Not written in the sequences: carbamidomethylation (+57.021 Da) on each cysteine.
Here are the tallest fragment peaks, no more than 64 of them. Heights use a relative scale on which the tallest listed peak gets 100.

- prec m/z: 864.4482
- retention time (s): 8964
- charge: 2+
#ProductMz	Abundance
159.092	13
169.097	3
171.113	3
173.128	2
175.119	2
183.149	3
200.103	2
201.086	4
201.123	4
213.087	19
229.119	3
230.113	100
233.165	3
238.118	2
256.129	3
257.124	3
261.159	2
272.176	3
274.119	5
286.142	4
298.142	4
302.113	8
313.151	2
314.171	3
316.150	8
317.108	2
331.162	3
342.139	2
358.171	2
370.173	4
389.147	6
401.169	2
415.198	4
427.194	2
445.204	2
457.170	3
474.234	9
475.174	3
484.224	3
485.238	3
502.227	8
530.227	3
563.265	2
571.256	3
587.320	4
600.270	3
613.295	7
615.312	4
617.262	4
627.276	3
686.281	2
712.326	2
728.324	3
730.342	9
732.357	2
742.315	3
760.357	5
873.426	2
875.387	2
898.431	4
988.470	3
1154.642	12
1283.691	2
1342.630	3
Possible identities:
1. EALMEPIDIQ[+0.9840]DLLAR (prob. 40%)
Measured neutral mass: 1726.882 Da
Ion assignments:
y1 175.119
b2 201.086
b3 314.171
y10 1154.642
y11 1283.691

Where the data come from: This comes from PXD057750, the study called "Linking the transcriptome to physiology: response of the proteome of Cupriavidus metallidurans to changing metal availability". Species of origin: Cupriavidus metallidurans CH34. Ultrasonication, ultracentrifugation into soluble and membrane fractions, SP3 digestion with trypsin/Lys-C, C18 cleanup; 180 min nanoLC gradient, Orbitrap Exploris 480 with FAIMS, label-free. Experimental condition: medium: Tris-buffered mineral salt medium with sodium gluconate. Peptides were produced with trypsin as the protease. These are HCD spectra acquired on Orbitrap Exploris 480.